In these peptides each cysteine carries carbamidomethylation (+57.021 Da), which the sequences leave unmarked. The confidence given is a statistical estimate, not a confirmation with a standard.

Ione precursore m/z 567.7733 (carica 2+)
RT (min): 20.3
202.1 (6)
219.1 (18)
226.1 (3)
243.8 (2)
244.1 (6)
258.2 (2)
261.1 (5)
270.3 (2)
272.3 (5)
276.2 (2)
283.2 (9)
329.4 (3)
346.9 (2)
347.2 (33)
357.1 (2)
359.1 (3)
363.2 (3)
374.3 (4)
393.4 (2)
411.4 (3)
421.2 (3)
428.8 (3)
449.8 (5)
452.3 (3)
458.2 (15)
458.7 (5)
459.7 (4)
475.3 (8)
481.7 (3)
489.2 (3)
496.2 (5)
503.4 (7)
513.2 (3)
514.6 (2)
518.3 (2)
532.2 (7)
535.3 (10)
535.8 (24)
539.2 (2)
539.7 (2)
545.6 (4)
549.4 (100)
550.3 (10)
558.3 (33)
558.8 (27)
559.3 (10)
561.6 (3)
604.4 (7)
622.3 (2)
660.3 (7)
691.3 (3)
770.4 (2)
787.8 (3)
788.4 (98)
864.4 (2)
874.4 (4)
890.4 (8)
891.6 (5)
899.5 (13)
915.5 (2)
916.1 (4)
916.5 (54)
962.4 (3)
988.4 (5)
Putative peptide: AM[Oxidation]QPSETLNK
Assignment confidence: 99%
Bonds covered: 7 of 9
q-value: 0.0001
Source protein: Isocitrate dehydrogenase (NADP(+)) (AB1Y20_004663, A0AB34IZW7)
Position in protein: 734-743
Species: Prymnesium parvum
Annotation:
202.1 (6) <unassigned>
219.1 (18) <b_2>
226.1 (3) <unassigned>
243.8 (2) <unassigned>
244.1 (6) <y_2-NH3>
258.2 (2) <unassigned>
261.1 (5) <y_2>
270.3 (2) <unassigned>
272.3 (5) <unassigned>
276.2 (2) <unassigned>
283.2 (9) <unassigned>
329.4 (3) <unassigned>
346.9 (2) <unassigned>
347.2 (33) <b_3>
357.1 (2) <unassigned>
359.1 (3) <unassigned>
363.2 (3) <unassigned>
374.3 (4) <y_3>
393.4 (2) <unassigned>
411.4 (3) <unassigned>
421.2 (3) <unassigned>
428.8 (3) <unassigned>
449.8 (5) <unassigned>
452.3 (3) <unassigned>
458.2 (15) <unassigned>
458.7 (5) <unassigned>
459.7 (4) <unassigned>
475.3 (8) <y_4>
481.7 (3) <unassigned>
489.2 (3) <unassigned>
496.2 (5) <unassigned>
503.4 (7) <unassigned>
513.2 (3) <b_5-H2O>
514.6 (2) <unassigned>
518.3 (2) <unassigned>
532.2 (7) <unassigned>
535.3 (10) <unassigned>
535.8 (24) <unassigned>
539.2 (2) <unassigned>
539.7 (2) <unassigned>
545.6 (4) <unassigned>
549.4 (100) <unassigned>
550.3 (10) <unassigned>
558.3 (33) <unassigned>
558.8 (27) <parent-H2O^2+>
559.3 (10) <unassigned>
561.6 (3) <unassigned>
604.4 (7) <y_5>
622.3 (2) <unassigned>
660.3 (7) <b_6>
691.3 (3) <unassigned>
770.4 (2) <y_7-H2O>
787.8 (3) <unassigned>
788.4 (98) <y_7>
864.4 (2) <unassigned>
874.4 (4) <b_8>
890.4 (8) <unassigned>
891.6 (5) <unassigned>
899.5 (13) <y_8-NH3>
915.5 (2) <unassigned>
916.1 (4) <unassigned>
916.5 (54) <y_8>
962.4 (3) <unassigned>
988.4 (5) <b_9>

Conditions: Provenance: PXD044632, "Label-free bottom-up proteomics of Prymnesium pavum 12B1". The sample was obtained from Prymnesium parvum. Experimental condition: strain: 12B1; material: lyophilized cell pellet; extract: tryptic peptides (urea/SDS lysate). The digesting enzyme was trypsin. Tandem mass spectra were obtained on Orbitrap Fusion by means of CID fragmentation. MS2 resolution: low (0.5 m/z tolerance).